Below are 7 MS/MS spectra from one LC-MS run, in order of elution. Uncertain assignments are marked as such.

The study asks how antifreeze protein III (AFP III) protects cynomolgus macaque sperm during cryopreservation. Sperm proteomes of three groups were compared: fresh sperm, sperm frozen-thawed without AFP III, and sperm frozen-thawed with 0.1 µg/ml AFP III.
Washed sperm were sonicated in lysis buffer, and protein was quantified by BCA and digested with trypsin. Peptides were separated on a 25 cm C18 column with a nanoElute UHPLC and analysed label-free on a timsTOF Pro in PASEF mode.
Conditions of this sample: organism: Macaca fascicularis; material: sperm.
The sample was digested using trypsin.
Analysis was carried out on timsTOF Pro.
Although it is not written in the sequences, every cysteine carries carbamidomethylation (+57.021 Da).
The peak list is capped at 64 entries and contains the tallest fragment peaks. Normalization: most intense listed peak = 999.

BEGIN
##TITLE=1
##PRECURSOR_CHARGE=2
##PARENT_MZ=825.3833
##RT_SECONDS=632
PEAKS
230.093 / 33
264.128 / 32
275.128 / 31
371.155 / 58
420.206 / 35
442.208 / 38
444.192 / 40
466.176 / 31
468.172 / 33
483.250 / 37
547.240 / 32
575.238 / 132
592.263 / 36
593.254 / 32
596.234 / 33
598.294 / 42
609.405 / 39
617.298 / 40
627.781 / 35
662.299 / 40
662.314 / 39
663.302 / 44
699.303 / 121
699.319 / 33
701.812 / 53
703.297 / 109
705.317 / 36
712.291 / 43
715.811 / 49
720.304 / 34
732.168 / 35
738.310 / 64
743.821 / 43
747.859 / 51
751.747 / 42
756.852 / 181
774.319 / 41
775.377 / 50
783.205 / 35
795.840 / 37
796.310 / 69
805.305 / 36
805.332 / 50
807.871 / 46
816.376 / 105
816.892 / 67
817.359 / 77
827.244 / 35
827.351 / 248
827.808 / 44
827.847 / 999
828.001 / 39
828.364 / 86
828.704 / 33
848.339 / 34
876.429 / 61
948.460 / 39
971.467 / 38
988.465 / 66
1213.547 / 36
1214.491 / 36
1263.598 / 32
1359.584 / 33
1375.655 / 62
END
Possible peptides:
1. HHNWQATLQNESGK (99%)
Precursor error: -11.2 ppm
Cleavages seen: 9 of 13
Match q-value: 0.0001
Annotation:
* 420.206 = y(4)
* 662.314 = y(6)
* 775.377 = y(7)
* 876.429 = y(8)
* 1375.655 = y(12)
* 756.852 = y(13)^2
* 275.128 = b(2)
* 575.238 = b(4)
* 703.297 = b(5)
* 988.465 = b(8)
* 1359.584 = b(11)
* 747.859 = y(13)-18^2
* 371.155 = b(3)-18
* 971.467 = b(8)-17
* 1213.547 = b(10)-17
* 743.821 = b(13)-17^2
* 816.376 = parent-18^2
* 816.892 = parent-17^2

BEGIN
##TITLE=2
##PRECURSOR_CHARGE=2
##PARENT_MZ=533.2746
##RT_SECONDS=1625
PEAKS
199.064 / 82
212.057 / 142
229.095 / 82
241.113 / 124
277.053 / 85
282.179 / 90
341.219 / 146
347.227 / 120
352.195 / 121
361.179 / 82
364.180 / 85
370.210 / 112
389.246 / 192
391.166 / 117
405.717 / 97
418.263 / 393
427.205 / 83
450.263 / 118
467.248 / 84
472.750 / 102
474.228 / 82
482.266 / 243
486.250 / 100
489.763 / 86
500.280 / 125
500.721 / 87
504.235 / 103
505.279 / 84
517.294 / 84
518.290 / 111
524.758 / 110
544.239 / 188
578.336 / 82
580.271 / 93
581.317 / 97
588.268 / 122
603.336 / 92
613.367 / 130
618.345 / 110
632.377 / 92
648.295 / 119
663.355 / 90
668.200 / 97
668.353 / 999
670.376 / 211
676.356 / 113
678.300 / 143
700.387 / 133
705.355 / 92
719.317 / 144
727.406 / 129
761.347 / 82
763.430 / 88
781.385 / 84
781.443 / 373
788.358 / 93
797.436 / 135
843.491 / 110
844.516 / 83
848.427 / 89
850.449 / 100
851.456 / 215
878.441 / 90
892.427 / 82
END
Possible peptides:
1. SQS[Dehydrated]LSYASLK (30%)
2. S[Dehydrated]QSLSYASLK (5%)
3. something unlisted (65%)
Positional isomers that this scan does not fully resolve.
Annotation (best match):
* 347.227 = y(3)
* 418.263 = y(4)
* 668.353 = y(6)
* 781.443 = y(7)
* 489.763 = y(9)^2
* 648.295 = b(6)
* 763.430 = y(7)-18
* 788.358 = b(8)-18

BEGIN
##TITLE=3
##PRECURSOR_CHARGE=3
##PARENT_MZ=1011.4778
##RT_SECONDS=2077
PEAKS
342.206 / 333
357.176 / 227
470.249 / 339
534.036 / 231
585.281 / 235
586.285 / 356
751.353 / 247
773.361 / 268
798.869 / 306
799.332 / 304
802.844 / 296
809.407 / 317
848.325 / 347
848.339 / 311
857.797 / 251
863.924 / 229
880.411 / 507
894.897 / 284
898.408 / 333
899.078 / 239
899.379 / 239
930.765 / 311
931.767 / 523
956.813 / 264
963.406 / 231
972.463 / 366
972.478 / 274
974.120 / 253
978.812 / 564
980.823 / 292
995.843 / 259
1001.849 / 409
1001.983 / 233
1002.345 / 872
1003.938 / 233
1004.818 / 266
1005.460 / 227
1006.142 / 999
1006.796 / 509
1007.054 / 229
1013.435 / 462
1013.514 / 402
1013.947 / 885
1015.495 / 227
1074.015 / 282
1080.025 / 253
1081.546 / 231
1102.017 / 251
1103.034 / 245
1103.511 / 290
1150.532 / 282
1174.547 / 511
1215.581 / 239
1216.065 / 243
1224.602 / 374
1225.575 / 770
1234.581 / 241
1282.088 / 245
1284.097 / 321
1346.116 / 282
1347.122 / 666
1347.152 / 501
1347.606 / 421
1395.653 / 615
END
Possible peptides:
1. IEVQDTSGGTTALRPSASTQALS[Phospho]SSVSSSK (40%)
2. IEVQDTSGGTTALRPSASTQALSS[Phospho]SVSSSK (10%)
3. IEVQDTSGGTTALRPSASTQALSSS[Phospho]VSSSK (10%)
4. IEVQDTSGGTTALRPSASTQALSSSVS[Phospho]SSK (5%)
5. something unlisted (35%)
Positional isomers that this scan does not fully resolve.
Annotation (best match):
* 848.339 = y(8)
* 880.411 = y(17)^2
* 972.478 = y(19)^2
* 1102.017 = y(22)^2
* 1224.602 = y(25)^2
* 1282.088 = y(26)^2
* 1346.116 = y(27)^2
* 1395.653 = y(28)^2
* 930.765 = y(28)^3
* 342.206 = b(3)
* 470.249 = b(4)
* 585.281 = b(5)
* 773.361 = b(7)
* 1081.546 = y(23)-98^2
* 1215.581 = y(25)-18^2
* 1216.065 = y(25)-17^2
* 1347.606 = b(27)-18^2
* 978.812 = parent-98^3
* 1005.460 = parent-18^3
* 357.176 = internal EVQ

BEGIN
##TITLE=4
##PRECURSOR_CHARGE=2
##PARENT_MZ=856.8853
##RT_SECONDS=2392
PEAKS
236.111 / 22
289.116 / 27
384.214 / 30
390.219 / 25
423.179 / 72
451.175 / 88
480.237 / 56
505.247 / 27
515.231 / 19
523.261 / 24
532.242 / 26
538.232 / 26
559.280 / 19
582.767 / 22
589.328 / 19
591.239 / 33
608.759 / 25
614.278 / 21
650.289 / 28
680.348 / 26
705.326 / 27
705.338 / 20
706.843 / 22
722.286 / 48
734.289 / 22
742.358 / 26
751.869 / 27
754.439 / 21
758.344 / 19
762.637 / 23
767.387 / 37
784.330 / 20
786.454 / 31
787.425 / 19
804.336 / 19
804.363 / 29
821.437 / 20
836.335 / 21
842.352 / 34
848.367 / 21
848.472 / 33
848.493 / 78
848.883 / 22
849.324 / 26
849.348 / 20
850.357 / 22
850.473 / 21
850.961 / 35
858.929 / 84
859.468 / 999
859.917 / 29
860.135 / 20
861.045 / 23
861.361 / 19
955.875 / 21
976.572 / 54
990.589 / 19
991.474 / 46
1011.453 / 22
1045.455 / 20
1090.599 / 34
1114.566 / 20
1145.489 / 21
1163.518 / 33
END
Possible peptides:
1. STDFVGDSHSSIFDAK (85%)
2. something unlisted (15%)
Precursor error: -7.5 ppm
Cleavages seen: 7 of 15
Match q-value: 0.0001
Annotation:
* 480.237 = y(4)
* 680.348 = y(6)
* 767.387 = y(7)
* 991.474 = y(9)
* 1163.518 = y(11)
* 705.338 = y(13)^2
* 451.175 = b(4)
* 722.286 = b(7)
* 1145.489 = y(11)-18
* 804.363 = y(15)-18^2
* 532.242 = b(5)-18
* 423.179 = a(4)
* 848.367 = parent-17^2

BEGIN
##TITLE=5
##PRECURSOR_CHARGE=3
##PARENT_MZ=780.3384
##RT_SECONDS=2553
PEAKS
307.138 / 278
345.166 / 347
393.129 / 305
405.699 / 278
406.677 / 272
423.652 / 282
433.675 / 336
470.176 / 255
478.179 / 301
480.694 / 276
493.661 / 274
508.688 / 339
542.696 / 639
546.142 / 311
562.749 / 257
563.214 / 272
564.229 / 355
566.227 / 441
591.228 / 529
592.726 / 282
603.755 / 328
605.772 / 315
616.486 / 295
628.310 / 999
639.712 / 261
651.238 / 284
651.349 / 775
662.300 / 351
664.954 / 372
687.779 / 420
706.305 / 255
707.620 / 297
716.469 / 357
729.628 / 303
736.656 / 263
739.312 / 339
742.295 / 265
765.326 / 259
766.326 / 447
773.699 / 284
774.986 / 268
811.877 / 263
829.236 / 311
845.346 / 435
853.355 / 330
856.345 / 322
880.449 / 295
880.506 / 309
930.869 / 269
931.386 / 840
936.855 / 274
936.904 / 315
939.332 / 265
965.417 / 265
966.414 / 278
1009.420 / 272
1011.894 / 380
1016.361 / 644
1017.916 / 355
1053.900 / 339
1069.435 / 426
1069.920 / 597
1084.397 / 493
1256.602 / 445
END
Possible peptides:
1. RN[Deamidated]GHNEMDEPMFTQPLMYK (65%)
2. RNGHN[Deamidated]EMDEPMFTQPLMYK (10%)
3. something unlisted (25%)
Positional isomers that this scan does not fully resolve.
Annotation (best match):
* 651.349 = y(5)
* 880.449 = y(7)
* 628.310 = y(10)^2
* 478.179 = b(8)^2
* 1084.397 = b(9)
* 542.696 = b(9)^2
* 591.228 = b(10)^2
* 563.214 = b(5)-17

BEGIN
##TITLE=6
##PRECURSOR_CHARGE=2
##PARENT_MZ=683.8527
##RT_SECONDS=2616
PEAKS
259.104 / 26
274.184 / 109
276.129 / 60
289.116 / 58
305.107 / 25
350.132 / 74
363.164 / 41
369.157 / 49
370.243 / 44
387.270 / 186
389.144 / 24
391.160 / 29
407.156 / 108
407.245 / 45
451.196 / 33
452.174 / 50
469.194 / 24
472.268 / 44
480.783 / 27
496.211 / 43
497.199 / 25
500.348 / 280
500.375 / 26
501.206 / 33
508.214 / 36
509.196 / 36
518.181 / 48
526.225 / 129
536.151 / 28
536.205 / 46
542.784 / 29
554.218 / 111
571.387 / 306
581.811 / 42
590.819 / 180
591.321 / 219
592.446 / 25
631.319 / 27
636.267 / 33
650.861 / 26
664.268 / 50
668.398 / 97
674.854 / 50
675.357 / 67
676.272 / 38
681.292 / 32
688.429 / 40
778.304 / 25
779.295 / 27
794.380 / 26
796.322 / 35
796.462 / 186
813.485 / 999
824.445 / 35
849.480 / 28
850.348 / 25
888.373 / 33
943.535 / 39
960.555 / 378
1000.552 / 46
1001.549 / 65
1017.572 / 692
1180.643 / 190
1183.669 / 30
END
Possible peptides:
1. GEYGFQNAILVR (50%)
2. GEYGFQNALIVR (50%)
Mass alone cannot separate the I and L versions.
Annotation (best match):
* 274.184 = y(2)
* 387.270 = y(3)
* 500.348 = y(4)
* 571.387 = y(5)
* 813.485 = y(7)
* 407.245 = y(7)^2
* 960.555 = y(8)
* 480.783 = y(8)^2
* 1017.572 = y(9)
* 1180.643 = y(10)
* 590.819 = y(10)^2
* 350.132 = b(3)
* 407.156 = b(4)
* 554.218 = b(5)
* 796.322 = b(7)
* 370.243 = y(3)-17
* 668.398 = y(6)-17
* 796.462 = y(7)-17
* 943.535 = y(8)-17
* 472.268 = y(8)-17^2
* 1000.552 = y(9)-17
* 389.144 = b(4)-18
* 536.205 = b(5)-18
* 664.268 = b(6)-18
* 778.304 = b(7)-18
* 779.295 = b(7)-17
* 850.348 = b(8)-17
* 526.225 = a(5)
* 674.854 = parent-18^2
* 496.211 = internal YGFQ
* 497.199 = internal EYGF
* 591.321 = y(10)^2 13C
* 675.357 = parent-18^2 13C

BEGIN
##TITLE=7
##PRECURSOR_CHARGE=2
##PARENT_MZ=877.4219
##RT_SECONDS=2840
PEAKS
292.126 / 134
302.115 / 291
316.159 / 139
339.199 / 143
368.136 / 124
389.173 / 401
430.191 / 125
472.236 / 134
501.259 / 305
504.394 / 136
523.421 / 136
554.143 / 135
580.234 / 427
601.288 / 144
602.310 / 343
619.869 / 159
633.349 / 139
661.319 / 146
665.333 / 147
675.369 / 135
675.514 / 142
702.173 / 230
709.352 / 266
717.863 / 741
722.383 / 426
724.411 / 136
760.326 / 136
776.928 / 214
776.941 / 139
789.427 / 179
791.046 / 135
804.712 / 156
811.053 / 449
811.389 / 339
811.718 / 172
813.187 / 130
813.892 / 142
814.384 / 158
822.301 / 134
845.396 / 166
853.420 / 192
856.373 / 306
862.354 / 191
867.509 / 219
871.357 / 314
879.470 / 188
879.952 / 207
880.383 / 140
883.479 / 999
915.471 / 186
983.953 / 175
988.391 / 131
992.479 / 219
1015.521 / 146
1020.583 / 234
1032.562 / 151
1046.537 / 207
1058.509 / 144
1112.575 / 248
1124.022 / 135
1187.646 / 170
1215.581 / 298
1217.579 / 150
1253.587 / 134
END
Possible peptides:
1. STMPYQYPALTPEQK (70%)
2. something unlisted (30%)
Annotation:
* 501.259 = y(4)
* 602.310 = y(5)
* 883.479 = y(8)
* 1046.537 = y(9)
* 717.863 = y(12)^2
* 580.234 = b(5)
* 871.357 = b(7)
* 1253.587 = b(11)
* 709.352 = y(12)-17^2
* 302.115 = b(3)-18
* 292.126 = a(3)